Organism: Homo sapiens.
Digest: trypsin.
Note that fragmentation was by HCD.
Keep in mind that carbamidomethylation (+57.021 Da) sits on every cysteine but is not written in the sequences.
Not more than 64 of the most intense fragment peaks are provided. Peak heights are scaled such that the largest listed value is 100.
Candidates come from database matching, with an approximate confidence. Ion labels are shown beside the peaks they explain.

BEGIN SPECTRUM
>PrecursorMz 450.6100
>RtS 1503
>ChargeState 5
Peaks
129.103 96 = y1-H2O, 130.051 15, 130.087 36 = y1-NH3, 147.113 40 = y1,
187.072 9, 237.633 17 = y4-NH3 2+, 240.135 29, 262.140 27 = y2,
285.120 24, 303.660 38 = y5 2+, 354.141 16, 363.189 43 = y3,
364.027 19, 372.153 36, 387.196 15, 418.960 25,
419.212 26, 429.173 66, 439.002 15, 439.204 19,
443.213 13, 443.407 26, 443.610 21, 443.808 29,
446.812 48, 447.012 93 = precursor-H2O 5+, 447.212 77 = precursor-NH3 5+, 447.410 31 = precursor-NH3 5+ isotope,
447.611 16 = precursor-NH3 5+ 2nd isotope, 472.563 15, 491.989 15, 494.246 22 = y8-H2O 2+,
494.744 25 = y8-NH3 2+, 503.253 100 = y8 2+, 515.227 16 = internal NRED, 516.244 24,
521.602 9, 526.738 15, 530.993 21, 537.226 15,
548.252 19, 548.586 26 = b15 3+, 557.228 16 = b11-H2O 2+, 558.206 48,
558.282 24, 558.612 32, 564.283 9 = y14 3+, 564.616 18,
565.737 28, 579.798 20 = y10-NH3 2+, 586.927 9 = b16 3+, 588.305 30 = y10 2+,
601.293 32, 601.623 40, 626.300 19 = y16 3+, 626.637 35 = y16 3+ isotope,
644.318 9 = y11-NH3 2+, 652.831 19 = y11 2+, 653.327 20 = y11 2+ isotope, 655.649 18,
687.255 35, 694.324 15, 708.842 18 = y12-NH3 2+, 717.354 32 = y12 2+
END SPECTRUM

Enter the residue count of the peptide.
Residues: 20.

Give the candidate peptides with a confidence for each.
[Acetyl]-GADSGEEKEEGINREDKTDK, high, 99%

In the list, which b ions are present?
b15 and b16.

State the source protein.
Protein PBDC1 (PBDC1, Q9BVG4), residues 194 to 213.

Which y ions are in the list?
y1, y2, y3, y5, y8, y10, y11, y12, y14 and y16.